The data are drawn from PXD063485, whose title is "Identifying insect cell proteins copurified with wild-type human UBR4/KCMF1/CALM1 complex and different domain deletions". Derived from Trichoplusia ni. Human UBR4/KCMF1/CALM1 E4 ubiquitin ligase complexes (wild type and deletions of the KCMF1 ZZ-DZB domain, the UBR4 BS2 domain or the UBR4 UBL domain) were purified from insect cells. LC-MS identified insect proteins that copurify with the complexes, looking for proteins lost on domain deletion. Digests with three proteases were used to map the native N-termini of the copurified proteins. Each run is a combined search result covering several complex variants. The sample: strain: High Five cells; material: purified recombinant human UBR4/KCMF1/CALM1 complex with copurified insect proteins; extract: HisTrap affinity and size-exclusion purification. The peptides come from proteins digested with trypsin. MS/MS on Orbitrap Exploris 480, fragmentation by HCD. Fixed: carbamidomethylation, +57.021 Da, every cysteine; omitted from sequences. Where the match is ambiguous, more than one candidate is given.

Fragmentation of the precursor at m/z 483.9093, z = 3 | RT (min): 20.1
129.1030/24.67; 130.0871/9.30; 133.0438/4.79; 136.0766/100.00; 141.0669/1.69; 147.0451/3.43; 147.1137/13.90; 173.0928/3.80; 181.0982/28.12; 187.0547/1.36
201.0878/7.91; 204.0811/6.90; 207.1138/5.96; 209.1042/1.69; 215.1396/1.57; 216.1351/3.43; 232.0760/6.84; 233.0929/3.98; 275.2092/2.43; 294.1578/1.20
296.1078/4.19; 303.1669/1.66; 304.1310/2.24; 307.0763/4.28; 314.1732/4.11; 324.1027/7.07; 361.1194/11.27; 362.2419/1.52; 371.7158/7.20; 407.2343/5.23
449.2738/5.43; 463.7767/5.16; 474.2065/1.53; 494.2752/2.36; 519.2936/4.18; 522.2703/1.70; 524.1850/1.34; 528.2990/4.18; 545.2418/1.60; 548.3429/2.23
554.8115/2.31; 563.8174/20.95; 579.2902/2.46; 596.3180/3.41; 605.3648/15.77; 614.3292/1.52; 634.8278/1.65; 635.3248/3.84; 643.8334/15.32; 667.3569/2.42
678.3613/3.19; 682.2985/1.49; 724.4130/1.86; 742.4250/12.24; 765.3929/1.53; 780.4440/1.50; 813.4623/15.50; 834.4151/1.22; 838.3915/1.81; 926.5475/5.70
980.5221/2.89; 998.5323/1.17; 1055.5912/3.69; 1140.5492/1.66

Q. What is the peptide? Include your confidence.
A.
- YCAEIAHGVSSKK	99%

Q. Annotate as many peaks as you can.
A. 129.1030 = y1-H2O, 130.0871 = y1-NH3, 133.0438 = imm(C(cam)), 136.0766 = imm(Y), 147.1137 = y1, 173.0928 = AE-CO internal, 201.0878 = AE internal, 204.0811 = CA-CO internal, 209.1042 = AH internal, 216.1351 = y4-H2O++, 232.0760 = CA internal, 275.2092 = y2, 294.1578 = HGV internal, 296.1078 = a2, 303.1669 = SSK internal, 314.1732 = AEI internal, 324.1027 = b2, 361.1194 = CAE internal, 362.2419 = y3, 371.7158 = y7++, 407.2343 = y8++, 449.2738 = y4, 463.7767 = y9++, 474.2065 = CAEI internal, 519.2936 = y10-H2O++, 524.1850 = b4, 528.2990 = y10++, 548.3429 = y5, 554.8115 = y11-H2O++, 563.8174 = y11++, 605.3648 = y6, 634.8278 = y12-H2O++, 635.3248 = y12-NH3++, 643.8334 = y12++, 724.4130 = y7-H2O, 742.4250 = y7, 813.4623 = y8, 926.5475 = y9, 1055.5912 = y10

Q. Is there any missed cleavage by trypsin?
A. Count: 1. Location: after K12.